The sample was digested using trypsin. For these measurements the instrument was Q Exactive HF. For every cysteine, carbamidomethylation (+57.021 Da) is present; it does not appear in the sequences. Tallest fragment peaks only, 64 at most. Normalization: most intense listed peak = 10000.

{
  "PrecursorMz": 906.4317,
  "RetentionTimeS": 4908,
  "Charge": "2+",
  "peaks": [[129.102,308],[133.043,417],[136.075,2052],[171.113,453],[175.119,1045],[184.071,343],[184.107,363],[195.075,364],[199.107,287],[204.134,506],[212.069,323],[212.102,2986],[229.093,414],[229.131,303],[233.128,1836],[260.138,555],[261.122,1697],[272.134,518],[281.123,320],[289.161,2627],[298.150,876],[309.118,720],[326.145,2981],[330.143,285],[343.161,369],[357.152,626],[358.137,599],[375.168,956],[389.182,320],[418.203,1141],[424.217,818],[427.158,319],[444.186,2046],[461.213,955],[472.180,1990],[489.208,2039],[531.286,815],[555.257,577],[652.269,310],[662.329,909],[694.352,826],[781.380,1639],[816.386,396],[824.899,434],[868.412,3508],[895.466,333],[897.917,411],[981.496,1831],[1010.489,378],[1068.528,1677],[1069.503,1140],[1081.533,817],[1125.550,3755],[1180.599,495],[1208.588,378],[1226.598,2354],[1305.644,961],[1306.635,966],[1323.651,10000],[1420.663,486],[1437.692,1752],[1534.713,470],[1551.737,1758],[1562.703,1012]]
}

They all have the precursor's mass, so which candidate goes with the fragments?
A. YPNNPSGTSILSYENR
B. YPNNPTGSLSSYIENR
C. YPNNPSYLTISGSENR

Candidate B.

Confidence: 99%
Fragment matches: 175.119 = y1, 289.161 = y2, 418.203 = y3, 531.286 = y4, 694.352 = y5, 781.380 = y6, 868.412 = y7, 981.496 = y8, 1068.528 = y9, 1125.550 = y10, 1226.598 = y11, 1323.651 = y12, 662.329 = y12(2+), 1437.692 = y13, 1551.737 = y14, 824.899 = y15(2+), 261.122 = b2, 375.168 = b3, 489.208 = b4, 272.134 = y2-17, 1208.588 = y11-18, 1305.644 = y12-18, 1306.635 = y12-17, 1420.663 = y13-17, 1534.713 = y14-17, 816.386 = y15-17(2+), 357.152 = b3-18, 358.137 = b3-17, 472.180 = b4-17, 233.128 = a2, 461.213 = a4, 897.917 = precursor-17(2+), 171.113 = int. PT-28, 184.107 = int. PN-28, 199.107 = int. PT, 212.102 = int. PN, 229.093 = int. NN, 326.145 = int. PNN, 343.161 = int. PTGS, 136.075 = immonium Y
Probably co-isolated: ADCTGQVADINLMGYGK (2+), giving 204.134 = y2, 424.217 = y4, 555.257 = y5, 895.466 = y8, 1010.489 = y9, 1081.533 = y10, 1180.599 = y11